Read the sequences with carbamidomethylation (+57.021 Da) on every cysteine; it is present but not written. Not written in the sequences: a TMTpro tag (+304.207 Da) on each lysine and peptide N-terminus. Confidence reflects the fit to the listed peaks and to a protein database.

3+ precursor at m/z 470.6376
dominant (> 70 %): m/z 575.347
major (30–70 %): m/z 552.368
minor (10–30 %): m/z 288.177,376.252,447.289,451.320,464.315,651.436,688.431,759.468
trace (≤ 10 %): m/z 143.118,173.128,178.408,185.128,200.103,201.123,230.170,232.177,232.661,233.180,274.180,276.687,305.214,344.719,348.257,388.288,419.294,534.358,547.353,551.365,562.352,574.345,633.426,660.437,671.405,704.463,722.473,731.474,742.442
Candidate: AAQLAVTK (confidence 0.99)
Modifications: only the fixed ones
Molecular formula: C51[13C]14H114N12[15N]4O17
Calculated mass: 1408.8899 Da
Mass error: +0.8 ppm
Intensity explained: 85%
Cleavages seen: 7 of 7
Observed mass: 1408.891 Da
Cleavage: one end was not made by the enzyme
Stretches of unproven order: none
Fragment assignments: y1 = 451.320; y2 = 552.368; y2++ = 276.687; y3 = 651.436; y4 = 722.473; b1 = 376.252; b2 = 447.289; b3 = 575.347; b4 = 688.431; b5 = 759.468; y2-H2O = 534.358; y3-H2O = 633.426; y4-H2O = 704.463; b4-NH3 = 671.405; b5-NH3 = 742.442; a1 = 348.257; a2 = 419.294; a3 = 547.353; a4 = 660.437; a5 = 731.474; internal-VT-CO = 173.128; internal-LA = 185.128; internal-AQ = 200.103; internal-VT = 201.123; whole tag = 305.214

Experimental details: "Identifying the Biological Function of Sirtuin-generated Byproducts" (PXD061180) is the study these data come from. Organism: Homo sapiens. Experimental condition: strain: HCT116; material: cell lysate; extract: soluble fraction after 48-58 °C heat gradient; multiplexed treatments: water control, O-acetyl-ADP-ribose, ADP-ribose, nicotinamide, NAD, AMP (1 mM each). Proteolysis was carried out with trypsin. These are HCD spectra acquired on Orbitrap Fusion Lumos.